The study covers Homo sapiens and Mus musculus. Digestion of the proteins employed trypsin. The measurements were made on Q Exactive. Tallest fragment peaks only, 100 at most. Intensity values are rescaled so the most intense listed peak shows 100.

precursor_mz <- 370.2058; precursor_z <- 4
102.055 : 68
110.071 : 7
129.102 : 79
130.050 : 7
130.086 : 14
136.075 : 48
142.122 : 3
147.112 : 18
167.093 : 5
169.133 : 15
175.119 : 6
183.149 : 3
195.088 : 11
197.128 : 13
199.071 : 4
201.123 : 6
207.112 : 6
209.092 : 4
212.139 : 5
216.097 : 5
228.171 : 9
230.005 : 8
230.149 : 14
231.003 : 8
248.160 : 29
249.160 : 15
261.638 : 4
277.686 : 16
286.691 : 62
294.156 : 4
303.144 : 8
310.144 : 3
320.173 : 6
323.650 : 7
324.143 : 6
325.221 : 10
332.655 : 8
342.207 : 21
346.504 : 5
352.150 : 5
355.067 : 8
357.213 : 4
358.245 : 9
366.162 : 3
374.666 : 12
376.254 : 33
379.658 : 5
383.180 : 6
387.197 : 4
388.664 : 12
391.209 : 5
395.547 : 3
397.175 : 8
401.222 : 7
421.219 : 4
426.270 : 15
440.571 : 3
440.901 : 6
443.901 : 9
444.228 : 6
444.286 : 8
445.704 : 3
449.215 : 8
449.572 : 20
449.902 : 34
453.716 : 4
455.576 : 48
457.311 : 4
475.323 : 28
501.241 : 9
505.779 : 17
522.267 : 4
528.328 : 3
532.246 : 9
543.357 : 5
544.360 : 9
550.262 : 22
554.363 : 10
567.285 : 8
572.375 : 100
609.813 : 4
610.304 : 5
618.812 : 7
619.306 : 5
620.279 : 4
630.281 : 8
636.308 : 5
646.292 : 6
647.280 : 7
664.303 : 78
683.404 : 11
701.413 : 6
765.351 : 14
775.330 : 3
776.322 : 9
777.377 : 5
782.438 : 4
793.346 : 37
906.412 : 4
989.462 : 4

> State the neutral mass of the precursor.
That works out to 1476.794 Da: (m/z − 1.00728) × 4.

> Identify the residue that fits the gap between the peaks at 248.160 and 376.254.
For a gap of 128.094, the match is lysine (K), with residue mass 128.095.

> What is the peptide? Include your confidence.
{"LYRETNEPVKTK": 0.99}

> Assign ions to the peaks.
102.055 (Imm-E) | 129.102 (y1-H2O) | 130.086 (y1-NH3) | 136.075 (Imm-Y) | 147.112 (y1) | 230.149 (y2-H2O) | 248.160 (y2) | 249.160 (a2) | 277.686 (y5-H2O²⁺) | 286.691 (y5²⁺) | 325.221 (internal PVK) | 342.207 (y6-H2O²⁺) | 358.245 (y3-H2O) | 376.254 (y3) | 387.197 (internal RET) | 401.222 (y10³⁺) | 426.270 (internal PVKT) | 449.215 (internal YRE) | 453.716 (b7²⁺) | 455.576 (y11³⁺) | 457.311 (y4-H2O) | 475.323 (y4) | 501.241 (internal RETN) | 550.262 (internal YRET) | 554.363 (y5-H2O) | 572.375 (y5) | 683.404 (y6-H2O) | 701.413 (y6)

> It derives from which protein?
X-ray repair cross-complementing protein 6 (XRCC6, P12956, Homo sapiens), residues 288 to 299; it is shared, with other genes numbering 1.

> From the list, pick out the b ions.
b7.

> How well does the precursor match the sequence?
The calculated m/z comes out at 370.2057, for an error of +0.3 ppm.